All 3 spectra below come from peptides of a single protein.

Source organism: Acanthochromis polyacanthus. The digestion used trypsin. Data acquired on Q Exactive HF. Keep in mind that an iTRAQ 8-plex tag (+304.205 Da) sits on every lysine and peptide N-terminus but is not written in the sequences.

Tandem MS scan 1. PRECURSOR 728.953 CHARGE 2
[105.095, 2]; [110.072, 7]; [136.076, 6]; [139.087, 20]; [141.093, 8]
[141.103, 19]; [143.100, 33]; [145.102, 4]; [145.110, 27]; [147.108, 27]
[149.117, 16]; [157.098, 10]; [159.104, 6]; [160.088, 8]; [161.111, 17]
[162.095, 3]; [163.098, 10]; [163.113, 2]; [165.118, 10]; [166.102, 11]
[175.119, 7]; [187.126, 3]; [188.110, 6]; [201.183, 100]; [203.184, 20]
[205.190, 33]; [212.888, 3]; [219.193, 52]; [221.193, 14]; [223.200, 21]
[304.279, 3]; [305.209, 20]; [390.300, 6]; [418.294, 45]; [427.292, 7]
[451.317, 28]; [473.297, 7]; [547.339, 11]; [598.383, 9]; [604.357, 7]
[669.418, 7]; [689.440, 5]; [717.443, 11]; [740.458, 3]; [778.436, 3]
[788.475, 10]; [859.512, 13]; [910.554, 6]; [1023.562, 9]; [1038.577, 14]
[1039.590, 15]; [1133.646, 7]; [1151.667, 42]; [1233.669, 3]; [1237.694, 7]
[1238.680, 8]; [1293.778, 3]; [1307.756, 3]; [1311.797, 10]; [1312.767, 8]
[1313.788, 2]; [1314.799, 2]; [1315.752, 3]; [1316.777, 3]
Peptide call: LEGLAAFK
Reliability: 99%
Annotated peaks: b1 = 418.294 | y1 = 451.317 | intact tag = 305.209 | y7 = 1039.590 | b6 = 859.512 | b2 = 547.339 | b4 = 717.443 | b5 = 788.475 | y2 = 598.383 | y3 = 669.418 | b3 = 604.357 | y6 = 910.554 | a1 = 390.300 | a4 = 689.440 | y4 = 740.458

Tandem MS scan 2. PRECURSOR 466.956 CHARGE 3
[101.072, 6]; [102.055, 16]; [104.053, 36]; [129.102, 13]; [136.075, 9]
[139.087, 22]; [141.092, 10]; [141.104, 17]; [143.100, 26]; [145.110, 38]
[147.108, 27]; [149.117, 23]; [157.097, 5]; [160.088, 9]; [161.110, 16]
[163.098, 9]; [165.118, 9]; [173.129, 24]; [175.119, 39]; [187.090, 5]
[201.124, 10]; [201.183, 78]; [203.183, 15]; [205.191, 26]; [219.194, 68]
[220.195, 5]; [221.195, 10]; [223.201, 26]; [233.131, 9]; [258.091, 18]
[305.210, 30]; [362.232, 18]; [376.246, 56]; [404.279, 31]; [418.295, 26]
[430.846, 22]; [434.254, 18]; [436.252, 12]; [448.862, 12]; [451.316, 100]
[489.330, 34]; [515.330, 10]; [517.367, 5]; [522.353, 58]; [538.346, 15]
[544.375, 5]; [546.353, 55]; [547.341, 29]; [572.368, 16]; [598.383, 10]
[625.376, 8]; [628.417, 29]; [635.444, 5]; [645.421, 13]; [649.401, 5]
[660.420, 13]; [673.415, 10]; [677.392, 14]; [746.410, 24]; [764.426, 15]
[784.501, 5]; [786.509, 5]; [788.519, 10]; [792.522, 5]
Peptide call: AIGMSLAK
Reliability: 99%
Annotated peaks: y1 = 451.316 | y2 = 522.353 | b1 = 376.246 | b3 = 546.353 | immonium M = 104.053 | b2 = 489.330 | intact tag = 305.210 | b5-H2O = 746.410 | b5 = 764.426 | b4 = 677.392 | a4 = 649.401

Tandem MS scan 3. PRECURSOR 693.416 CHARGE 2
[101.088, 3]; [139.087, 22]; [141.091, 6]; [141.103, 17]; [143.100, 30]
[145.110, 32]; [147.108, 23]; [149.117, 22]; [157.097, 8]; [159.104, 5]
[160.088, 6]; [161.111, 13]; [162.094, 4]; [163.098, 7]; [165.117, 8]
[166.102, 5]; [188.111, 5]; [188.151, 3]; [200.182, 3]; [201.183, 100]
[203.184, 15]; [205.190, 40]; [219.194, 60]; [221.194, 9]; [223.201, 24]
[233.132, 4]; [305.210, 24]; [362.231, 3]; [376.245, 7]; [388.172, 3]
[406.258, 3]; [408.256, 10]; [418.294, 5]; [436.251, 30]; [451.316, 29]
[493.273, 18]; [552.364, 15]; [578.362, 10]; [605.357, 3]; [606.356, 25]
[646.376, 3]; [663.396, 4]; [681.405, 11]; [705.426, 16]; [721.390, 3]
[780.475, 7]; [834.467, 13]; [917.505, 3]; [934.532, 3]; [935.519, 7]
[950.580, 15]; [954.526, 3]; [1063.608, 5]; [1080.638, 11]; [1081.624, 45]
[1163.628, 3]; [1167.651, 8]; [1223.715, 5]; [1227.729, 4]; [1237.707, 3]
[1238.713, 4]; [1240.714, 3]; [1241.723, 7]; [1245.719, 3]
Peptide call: MGLVETK
Reliability: 99%
Annotated peaks: b1 = 436.251 | y1 = 451.316 | b3 = 606.356 | intact tag = 305.210 | b2 = 493.273 | b4 = 705.426 | y6 = 950.580 | y2 = 552.364 | b5 = 834.467 | y3 = 681.405 | a1 = 408.256 | a3 = 578.362 | y4 = 780.475 | b6 = 935.519 | y3-H2O = 663.396 | b6-H2O = 917.505

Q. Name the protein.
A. AU RNA binding protein/enoyl-CoA hydratase (A0A3Q1EFY0).

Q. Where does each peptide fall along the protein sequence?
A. MGLVETK (187-193), AIGMSLAK (209-216), LEGLAAFK (304-311).

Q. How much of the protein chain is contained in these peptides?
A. 7% coverage, from 23 of 321 residues.